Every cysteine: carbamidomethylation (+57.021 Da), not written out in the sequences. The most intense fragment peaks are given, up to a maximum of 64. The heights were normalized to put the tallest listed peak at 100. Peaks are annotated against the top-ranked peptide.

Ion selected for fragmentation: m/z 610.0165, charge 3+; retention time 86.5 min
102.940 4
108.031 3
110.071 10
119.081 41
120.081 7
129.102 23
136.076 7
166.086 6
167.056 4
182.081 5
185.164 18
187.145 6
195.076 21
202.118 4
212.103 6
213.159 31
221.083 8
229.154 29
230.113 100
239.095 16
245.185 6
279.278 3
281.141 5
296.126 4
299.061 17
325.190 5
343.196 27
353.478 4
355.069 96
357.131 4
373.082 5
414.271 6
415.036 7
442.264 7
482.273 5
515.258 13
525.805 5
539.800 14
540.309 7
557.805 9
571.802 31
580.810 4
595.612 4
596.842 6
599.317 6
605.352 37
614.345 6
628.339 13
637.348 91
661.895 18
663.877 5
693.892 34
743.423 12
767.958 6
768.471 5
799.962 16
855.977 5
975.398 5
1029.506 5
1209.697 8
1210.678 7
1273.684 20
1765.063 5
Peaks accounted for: y2 +IL = 245.185; y12 = 1273.684; y12²⁺ = 637.348; y13²⁺ +L = 693.892; y14²⁺ +V = 743.423; y15²⁺ +L = 799.962; b2 +TQ = 230.113; b3 +L = 343.196; b4 +V = 442.264; y12-CH4SO = 1209.697; y12-CH4SO²⁺ = 605.352; y12-H2O²⁺ = 628.339; b2-H2O = 212.103; a2 = 202.118; a4 = 414.271
Hits:
  TQLVLPGM(+15.99)VERSKGAIL (high)
Modifications: oxidation on M8
Elemental formula: C80H142N22O24S
Monoisotopic mass: 1827.0288 Da
Precursor mass error: -0.6 ppm
Share of listed intensity explained: 41%
Protein: Very-long-chain 3-oxoacyl-CoA reductase (HSD17B12, Q53GQ0)
Neutral mass: 1827.028 Da
Residues the ladder does not order: T1-Q2, P6-A15

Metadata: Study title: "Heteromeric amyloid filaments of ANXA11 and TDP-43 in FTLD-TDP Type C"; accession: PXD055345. The sample was taken from Homo sapiens. The digestion used chymotrypsin. Fragmentation was carried out by HCD, with Q Exactive Plus as the instrument.